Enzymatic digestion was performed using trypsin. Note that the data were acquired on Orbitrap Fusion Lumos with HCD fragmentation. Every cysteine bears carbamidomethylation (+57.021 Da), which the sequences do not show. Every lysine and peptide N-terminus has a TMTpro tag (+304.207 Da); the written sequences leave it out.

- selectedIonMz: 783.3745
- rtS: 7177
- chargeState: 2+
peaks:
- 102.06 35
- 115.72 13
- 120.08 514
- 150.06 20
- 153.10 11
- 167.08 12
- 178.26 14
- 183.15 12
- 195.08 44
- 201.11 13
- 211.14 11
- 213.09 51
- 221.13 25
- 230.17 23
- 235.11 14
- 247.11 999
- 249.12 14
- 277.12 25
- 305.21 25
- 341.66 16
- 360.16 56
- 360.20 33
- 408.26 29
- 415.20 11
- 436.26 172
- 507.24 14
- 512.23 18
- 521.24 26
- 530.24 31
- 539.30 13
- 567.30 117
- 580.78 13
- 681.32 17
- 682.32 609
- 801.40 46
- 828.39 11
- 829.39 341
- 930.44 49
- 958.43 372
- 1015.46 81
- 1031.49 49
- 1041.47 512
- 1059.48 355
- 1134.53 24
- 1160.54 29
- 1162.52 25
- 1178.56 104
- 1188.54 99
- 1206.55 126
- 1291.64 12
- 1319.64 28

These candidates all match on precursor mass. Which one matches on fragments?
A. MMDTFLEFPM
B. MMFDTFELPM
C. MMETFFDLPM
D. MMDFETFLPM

Result: D, MMDFETFLPM.

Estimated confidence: firm
Identified fragments: 247.11 y2, 682.32 b3, 120.08 immonium F, 1041.47 b6-H2O, 958.43 b5, 1059.48 b6, 829.39 b4, 436.26 b1, 1206.55 b7, 567.30 b2, 1178.56 a7, 1188.54 b7-H2O, 930.44 a5, 1031.49 a6, 801.40 a4, 102.06 immonium E, 360.20 y3, 408.26 a1, 1319.64 b8, 305.21 tag ion, 277.12 FE internal, 221.13 TF-CO internal, 150.06 y1, 249.12 TF internal, 539.30 a2, 1291.64 a8, 183.15 LP-CO internal, 211.14 LP internal